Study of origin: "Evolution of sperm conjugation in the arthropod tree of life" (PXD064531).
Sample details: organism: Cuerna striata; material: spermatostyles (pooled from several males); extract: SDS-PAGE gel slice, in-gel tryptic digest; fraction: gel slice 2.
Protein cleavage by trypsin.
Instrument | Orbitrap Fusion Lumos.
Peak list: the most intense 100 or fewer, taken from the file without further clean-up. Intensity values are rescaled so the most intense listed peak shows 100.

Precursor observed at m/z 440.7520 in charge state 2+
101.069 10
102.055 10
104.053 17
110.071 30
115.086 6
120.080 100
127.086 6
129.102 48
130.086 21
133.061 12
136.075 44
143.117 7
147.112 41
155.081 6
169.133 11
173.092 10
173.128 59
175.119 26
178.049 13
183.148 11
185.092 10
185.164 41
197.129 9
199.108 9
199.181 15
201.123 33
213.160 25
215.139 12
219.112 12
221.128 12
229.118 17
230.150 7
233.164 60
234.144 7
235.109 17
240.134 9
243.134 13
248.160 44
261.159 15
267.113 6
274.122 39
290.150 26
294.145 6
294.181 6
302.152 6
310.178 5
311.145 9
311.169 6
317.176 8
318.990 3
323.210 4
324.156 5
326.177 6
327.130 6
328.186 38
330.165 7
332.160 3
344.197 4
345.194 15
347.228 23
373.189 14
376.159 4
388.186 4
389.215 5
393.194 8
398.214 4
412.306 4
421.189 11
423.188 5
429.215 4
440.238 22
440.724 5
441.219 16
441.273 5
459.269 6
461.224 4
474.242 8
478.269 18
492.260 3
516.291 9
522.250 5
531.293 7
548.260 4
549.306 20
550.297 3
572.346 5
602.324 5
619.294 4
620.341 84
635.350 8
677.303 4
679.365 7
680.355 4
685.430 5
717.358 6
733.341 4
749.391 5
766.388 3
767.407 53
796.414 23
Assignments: y1 = 147.112, y2 = 248.160, y3 = 347.228, y4 = 478.269, y5 = 549.306, y6 = 620.341, y7 = 767.407, b2 = 261.159, y1-18 = 129.102, y1-17 = 130.086, y2-18 = 230.150, y5-18 = 531.293, a2 = 233.164, internal-AAM = 274.122, internal-FAA = 290.150, internal-AMV = 302.152, internal-AAMV = 373.189, internal-FAAM = 421.189, Imm-M = 104.053, Imm-F = 120.080
Candidate: IFAAMVTK
ID confidence: 0.99
Mods: none
Formula: C41H69N9O10S
Precursor error: +0.7 ppm
Share of listed intensity explained: 44%
Bond coverage: 7 of 7
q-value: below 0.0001
Order taken from the database: none